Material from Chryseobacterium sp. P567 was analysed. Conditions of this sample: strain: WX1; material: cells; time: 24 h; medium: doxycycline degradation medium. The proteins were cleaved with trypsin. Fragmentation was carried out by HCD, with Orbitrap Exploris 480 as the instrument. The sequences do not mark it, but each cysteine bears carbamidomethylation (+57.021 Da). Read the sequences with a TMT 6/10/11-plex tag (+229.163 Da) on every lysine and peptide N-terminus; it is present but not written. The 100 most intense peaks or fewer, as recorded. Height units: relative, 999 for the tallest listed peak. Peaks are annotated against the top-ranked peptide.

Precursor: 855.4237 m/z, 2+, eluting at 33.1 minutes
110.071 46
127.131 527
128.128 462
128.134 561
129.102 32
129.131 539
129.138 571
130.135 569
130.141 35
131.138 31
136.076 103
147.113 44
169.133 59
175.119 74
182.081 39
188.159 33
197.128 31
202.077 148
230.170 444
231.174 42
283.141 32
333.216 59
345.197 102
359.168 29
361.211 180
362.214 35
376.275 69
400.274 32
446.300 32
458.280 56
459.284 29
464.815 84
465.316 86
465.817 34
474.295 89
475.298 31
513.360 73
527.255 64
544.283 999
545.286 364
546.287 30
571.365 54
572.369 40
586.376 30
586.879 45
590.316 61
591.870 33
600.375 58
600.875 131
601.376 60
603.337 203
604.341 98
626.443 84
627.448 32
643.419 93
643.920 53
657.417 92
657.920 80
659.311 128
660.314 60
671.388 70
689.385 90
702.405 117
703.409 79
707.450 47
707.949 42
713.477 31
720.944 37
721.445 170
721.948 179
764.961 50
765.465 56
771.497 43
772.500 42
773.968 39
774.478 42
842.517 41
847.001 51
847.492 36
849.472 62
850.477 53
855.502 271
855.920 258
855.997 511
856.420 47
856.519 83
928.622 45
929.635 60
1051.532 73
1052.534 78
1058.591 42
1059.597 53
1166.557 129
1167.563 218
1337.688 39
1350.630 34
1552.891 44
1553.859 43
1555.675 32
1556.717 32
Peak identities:
127.131: tag reporter
128.128: tag reporter
128.134: tag reporter
129.131: tag reporter
129.138: tag reporter
130.135: tag reporter
130.141: tag reporter
131.138: tag reporter
175.119: y1+
230.170: tag ion
231.174: tag ion iso1
283.141: int. PAN
333.216: a1+
359.168: y3-NH3+
361.211: b1+
362.214: b1+ iso1
446.300: a2+
474.295: b2+
475.298: b2+ iso1
527.255: y5-NH3+
544.283: y5+
545.286: y5+ iso1
546.287: y5+ iso2
603.337: b3+
604.341: b3+ iso1
659.311: y6+
660.314: y6+ iso1
702.405: b4+
703.409: b4+ iso1
849.472: b5+
850.477: b5+ iso1
1051.532: b7+
1052.534: b7+ iso1
1166.557: b8+
ID: MIEVFSN[Deamidated]DPANSR
Confidence in the match: very strong, 99%
Next best: none
Mods: deamidation on N7; Formula: C70[13C]4H117N18[15N]O25S; Theoretical neutral mass: 1708.8293 Da; Cleavages seen: 8 of 12; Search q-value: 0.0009